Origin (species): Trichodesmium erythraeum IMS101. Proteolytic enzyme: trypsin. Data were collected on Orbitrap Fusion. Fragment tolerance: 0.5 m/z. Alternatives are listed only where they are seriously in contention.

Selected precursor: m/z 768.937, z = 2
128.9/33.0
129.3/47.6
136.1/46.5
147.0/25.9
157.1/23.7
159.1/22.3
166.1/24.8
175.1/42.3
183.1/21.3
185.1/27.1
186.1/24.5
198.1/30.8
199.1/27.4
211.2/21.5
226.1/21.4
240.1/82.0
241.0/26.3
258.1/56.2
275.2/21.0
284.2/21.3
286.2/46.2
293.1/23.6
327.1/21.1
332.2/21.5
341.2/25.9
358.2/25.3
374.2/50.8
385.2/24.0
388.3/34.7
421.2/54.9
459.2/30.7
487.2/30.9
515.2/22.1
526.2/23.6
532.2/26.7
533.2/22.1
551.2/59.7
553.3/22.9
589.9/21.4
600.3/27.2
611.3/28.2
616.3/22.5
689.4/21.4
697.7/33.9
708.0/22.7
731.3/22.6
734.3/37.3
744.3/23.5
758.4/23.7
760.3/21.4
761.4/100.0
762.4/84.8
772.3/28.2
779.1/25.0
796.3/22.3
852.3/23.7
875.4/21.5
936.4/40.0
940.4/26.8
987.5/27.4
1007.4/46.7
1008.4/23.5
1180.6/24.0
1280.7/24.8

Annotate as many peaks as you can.
136.1 -> immonium Y, 147.0 -> y(1), 240.1 -> b(2)-H2O, 258.1 -> b(2), 275.2 -> y(2), 388.3 -> y(3), 421.2 -> b(3), 532.2 -> b(4)-H2O, 551.2 -> y(4), 758.4 -> b(6)-H2O, 761.4 -> y(6), 987.5 -> y(8)

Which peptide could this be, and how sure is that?
#1 EKYELIPIYIQK (prob. 0.99)

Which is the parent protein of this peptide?
D-alanine--D-alanine ligase (ddl, Q10X06), residues 38 to 49.